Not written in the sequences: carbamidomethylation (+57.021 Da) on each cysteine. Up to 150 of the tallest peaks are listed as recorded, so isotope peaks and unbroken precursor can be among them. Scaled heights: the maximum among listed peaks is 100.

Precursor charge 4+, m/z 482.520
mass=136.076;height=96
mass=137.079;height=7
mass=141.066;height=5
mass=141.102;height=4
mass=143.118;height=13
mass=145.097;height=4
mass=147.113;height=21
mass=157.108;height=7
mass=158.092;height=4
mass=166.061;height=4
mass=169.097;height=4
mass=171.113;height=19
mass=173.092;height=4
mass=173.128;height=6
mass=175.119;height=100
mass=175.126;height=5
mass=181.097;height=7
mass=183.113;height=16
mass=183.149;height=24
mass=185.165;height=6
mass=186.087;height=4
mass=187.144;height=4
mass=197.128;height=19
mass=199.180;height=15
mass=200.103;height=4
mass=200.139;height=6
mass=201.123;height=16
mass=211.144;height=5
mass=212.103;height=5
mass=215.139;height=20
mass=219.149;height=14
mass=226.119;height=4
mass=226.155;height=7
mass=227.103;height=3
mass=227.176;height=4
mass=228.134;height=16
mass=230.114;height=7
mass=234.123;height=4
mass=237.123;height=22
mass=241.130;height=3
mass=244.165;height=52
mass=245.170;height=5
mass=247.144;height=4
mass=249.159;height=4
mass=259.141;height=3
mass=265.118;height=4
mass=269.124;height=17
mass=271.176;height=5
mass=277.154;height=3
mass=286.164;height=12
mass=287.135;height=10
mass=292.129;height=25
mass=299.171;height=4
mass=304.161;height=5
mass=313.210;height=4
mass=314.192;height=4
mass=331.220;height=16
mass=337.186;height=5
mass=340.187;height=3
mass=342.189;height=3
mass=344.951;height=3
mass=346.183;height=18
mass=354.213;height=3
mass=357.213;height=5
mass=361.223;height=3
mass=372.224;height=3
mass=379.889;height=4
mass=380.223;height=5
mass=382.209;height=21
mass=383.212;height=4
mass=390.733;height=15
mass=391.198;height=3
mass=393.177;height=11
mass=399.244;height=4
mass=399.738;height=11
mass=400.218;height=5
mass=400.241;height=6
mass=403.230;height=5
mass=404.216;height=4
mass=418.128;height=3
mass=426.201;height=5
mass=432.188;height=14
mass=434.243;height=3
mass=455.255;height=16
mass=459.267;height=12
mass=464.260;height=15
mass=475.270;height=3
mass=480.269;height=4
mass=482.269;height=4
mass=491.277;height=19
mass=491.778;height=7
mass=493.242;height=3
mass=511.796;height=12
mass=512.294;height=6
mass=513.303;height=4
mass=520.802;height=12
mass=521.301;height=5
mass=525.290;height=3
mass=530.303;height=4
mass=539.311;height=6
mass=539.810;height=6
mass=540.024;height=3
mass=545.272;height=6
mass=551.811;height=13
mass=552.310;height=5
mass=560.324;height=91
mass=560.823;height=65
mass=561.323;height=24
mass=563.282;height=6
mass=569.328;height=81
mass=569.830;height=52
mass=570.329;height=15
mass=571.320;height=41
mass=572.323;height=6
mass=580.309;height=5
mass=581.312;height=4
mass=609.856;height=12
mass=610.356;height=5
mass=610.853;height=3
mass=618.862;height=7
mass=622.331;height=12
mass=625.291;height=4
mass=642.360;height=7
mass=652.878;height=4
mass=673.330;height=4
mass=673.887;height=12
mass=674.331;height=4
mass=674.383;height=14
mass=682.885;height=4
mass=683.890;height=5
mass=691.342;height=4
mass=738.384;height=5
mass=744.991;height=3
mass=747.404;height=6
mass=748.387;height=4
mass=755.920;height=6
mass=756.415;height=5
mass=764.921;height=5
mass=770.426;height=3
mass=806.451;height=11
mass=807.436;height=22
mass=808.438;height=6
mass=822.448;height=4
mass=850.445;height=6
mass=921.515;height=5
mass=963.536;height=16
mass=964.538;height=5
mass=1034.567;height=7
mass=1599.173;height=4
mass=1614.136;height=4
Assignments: imm. Y = 136.076 | imm. Y iso1 = 137.079 | a2 = 143.118 | internal AT-CO = 145.097 | y1-H2O = 157.108 | y1-NH3 = 158.092 | b2 = 171.113 | internal AT = 173.092 | y1 = 175.119 | internal PI-CO = 183.149 | internal GGA = 186.087 | internal VP = 197.128 | a3 = 200.139 | internal PI = 211.144 | internal GAT-H2O = 212.103 | b3 = 228.134 | internal GAT = 230.114 | internal TY-CO = 237.123 | internal TY = 265.118 | a4 = 271.176 | internal GGAT = 287.135 | internal YQ = 292.129 | b4 = 299.171 | y2-H2O = 313.210 | y2-NH3 = 314.192 | y2 = 331.220 | internal PIE = 340.187 | a5 = 372.224 | y9+++ = 379.889 | y9+++ iso1 = 380.223 | b5-H2O = 382.209 | b5-H2O iso1 = 383.212 | y6-H2O++ = 390.733 | internal YQV = 391.198 | internal TYQ = 393.177 | y6++ = 399.738 | b5 = 400.218 | y6++ iso1 = 400.241 | y7-H2O++ = 455.255 | y7++ = 464.260 | internal EVRP = 482.269 | y8-H2O++ = 511.796 | y8-H2O++ iso1 = 512.294 | y8++ = 520.802 | y8++ iso1 = 521.301 | y4-H2O = 525.290 | b6-H2O = 545.272 | y9-H2O++ = 560.324 | y9-H2O++ iso1 = 560.823 | y9-H2O++ iso2 = 561.323 | b6 = 563.282 | y9++ = 569.328 | y9++ iso1 = 569.830 | y9++ iso2 = 570.329 | y10-H2O++ = 609.856 | y10-H2O++ iso1 = 610.356 | y10-H2O++ iso2 = 610.853 | y10++ = 618.862 | b7-H2O = 673.330 | y11-H2O++ = 673.887 | y11-NH3++ = 674.383 | y11++ = 682.885 | b7 = 691.342
ID: IGGATYQVPIEVRPDRR (prob. 99%)
Molecular formula: C84H139N27O25
Share of listed intensity explained: 60%
Backbone bonds with an ion: 12 of 16
Source protein: Small ribosomal subunit protein uS7 (rpsG, C7GG89)
Neutral mass: 1926.051 Da
Order not shown by the fragments: I1-G2, V12-D15

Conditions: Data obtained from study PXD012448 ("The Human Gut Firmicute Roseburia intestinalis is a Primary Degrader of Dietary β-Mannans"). Organism(s): Roseburia intestinalis L1-82. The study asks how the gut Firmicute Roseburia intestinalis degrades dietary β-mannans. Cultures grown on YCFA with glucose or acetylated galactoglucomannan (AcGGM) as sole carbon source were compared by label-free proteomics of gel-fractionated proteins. The sample: strain: L1-82; genome: PRJNA30005; medium: YCFA with 0.5% acetylated galactoglucomannan; time: mid-exponential phase. enzyme=trypsin. Recorded with HCD fragmentation (instrument: Q Exactive).